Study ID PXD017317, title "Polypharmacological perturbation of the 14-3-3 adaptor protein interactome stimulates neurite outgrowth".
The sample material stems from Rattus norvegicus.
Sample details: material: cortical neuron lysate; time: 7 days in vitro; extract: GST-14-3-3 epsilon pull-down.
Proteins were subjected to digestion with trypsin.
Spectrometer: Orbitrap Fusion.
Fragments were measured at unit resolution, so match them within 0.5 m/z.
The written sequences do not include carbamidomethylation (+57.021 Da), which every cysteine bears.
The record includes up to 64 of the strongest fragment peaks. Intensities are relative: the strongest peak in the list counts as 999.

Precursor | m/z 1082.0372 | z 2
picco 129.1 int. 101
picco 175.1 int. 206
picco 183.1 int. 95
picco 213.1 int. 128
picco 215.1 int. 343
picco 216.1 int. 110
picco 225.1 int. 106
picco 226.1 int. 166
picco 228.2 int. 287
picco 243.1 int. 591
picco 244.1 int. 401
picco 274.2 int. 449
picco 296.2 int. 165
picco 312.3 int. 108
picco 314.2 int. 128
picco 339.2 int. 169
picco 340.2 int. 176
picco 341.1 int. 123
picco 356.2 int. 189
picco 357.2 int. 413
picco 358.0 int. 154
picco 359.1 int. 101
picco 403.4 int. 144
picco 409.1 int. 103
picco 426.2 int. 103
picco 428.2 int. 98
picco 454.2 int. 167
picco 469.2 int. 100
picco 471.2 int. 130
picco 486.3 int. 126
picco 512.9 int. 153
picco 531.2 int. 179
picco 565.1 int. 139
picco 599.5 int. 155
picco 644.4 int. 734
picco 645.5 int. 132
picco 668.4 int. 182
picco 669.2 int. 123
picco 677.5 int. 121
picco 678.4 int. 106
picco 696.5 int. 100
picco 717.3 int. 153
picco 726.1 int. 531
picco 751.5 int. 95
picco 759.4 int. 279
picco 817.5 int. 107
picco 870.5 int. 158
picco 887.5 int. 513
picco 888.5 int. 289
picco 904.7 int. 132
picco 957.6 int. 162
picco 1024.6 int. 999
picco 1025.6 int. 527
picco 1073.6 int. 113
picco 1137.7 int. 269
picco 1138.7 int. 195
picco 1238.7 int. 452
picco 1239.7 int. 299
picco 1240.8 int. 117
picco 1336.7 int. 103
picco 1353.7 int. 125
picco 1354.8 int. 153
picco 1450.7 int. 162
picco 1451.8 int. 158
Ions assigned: y1 at 175.1; y2 at 274.2; y3 at 403.4; y4 at 531.2; y5 at 644.4; y6 at 759.4; y7 at 887.5; y8 at 1024.6; y9 at 1137.7; y10 at 1238.7; y11 at 1353.7; y11 2+ at 677.5; y12 at 1450.7; y12 2+ at 726.1; y15 2+ at 904.7; b2 at 243.1; b3 at 356.2; b5 at 599.5; y7-NH3 at 870.5; y11-NH3 at 1336.7; b2-H2O at 225.1; a2 at 215.1; y5 isotope at 645.5; y7 isotope at 888.5; y8 isotope at 1025.6; y9 isotope at 1138.7; y10 isotope at 1239.7; y12 isotope at 1451.8
Rank 1: LELNENPDTLHQDIQEVR, 0.99
Modifications: none; Calculated mass: 2162.0604 Da; Precursor mass error: -0.2 ppm; Cleavages seen: 15 of 17; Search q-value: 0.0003; Measured neutral mass: 2162.060 Da